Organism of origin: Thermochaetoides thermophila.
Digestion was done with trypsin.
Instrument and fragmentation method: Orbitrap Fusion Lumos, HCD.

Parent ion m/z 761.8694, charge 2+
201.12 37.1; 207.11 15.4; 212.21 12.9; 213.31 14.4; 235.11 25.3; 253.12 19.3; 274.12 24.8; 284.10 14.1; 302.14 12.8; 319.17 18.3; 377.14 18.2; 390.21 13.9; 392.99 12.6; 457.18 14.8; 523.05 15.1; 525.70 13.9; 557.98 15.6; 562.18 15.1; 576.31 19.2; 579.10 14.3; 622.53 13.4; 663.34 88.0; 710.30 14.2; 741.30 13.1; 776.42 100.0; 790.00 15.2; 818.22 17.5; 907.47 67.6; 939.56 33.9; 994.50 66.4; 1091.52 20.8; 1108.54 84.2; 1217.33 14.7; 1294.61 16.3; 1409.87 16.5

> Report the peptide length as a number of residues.
Number of residues: 14.

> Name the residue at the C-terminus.
The residue is arginine (R).

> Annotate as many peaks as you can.
- 319.17: y3 +SGR
- 390.21: y4 +A
- 576.31: y6 +SV
- 663.34: y7 +S
- 776.42: y8 +L
- 907.47: y9 +M
- 994.50: y10 +S
- 1108.54: y11 +N
- 302.14: y3-17
- 1091.52: y11-17
- 201.12: a2

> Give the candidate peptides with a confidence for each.
  DLWNSMLSSVASGR | 99%

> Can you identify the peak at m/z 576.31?
The ion y6 gives the peak at m/z 576.31; it corresponds to the last 6 residues (SVASGR), charge 1+.

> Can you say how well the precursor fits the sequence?
Since the calculated m/z is 761.8696, the error works out to -0.2 ppm.

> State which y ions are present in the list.
y3, y4, y6, y7, y8, y9, y10 and y11.